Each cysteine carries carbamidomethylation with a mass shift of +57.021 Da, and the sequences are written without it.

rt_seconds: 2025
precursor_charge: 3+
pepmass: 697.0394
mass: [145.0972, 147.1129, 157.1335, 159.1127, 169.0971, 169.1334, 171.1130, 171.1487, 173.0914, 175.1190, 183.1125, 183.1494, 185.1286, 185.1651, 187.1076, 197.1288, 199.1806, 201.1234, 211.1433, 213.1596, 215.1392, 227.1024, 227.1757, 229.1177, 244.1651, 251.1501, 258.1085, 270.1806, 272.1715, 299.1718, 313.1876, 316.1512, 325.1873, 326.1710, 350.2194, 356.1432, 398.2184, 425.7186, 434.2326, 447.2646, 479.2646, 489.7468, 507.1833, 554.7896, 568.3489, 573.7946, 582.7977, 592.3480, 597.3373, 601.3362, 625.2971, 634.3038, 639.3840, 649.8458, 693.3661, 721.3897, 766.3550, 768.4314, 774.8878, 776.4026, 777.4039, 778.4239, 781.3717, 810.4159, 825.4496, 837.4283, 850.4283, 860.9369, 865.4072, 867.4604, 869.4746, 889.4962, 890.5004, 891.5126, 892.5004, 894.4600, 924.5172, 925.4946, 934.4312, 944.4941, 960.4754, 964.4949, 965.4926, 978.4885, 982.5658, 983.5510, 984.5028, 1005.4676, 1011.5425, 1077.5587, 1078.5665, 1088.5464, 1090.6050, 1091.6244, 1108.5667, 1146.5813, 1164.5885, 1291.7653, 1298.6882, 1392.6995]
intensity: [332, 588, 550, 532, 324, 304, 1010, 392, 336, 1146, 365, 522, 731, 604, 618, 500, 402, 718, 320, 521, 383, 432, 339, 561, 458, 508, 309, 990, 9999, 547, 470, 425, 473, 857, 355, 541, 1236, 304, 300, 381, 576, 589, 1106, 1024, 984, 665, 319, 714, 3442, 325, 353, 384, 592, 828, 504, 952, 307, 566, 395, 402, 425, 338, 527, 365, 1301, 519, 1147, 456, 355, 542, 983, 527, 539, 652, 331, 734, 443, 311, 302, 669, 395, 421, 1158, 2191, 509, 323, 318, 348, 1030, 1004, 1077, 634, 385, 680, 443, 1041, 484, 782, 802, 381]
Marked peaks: 147.1129 y1 +K, 479.2646 y4 +FAN, 944.4941 y8, 1088.5464 y10 +GS, 1298.6882 y12 +PL, 649.8458 y12^2+, 693.3661 y13^2+ +S, 774.8878 y14^2+ +Y, 810.4159 y15^2+ +A, 860.9369 y16^2+ +T, 171.1130 b2 +GI, 270.1806 b3 +V, 983.5510 b10-H2O
Suggested sequence: GIVVTAYSPLGSPDRPFANK (high, 90%)
Chemical formula: C95H149N25O28; Calculated mass: 2088.1004 Da; Backbone bonds with an ion: 11 of 19; Observed mass: 2088.096 Da; Order not fixed by the main ion series: G1-I2, P9-L10, G11-S12, P13-P16, F17-N19
Probable second peptide in the scan: IVHELEEQVSVEVPIDPR (3+, m/z 696.70): 175.1190 y1, 213.1596 b2, 272.1715 y2, 350.2194 b3, 592.3480 b5, 597.3373 y5, 721.3897 b6, 825.4496 y7, 850.4283 b7, 924.5172 y8, 978.4885 b8, 1011.5425 y9, 1077.5587 b9, 1164.5885 b10, 1392.6995 b12

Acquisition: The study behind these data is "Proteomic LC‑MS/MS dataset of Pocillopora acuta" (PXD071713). Organism(s): Pocillopora acuta. Recorded for this sample: material: whole larvae (pool of 10); time: stage 4 settler. Enzyme used for proteolysis: trypsin. Recorded with HCD fragmentation (instrument: Q Exactive HF).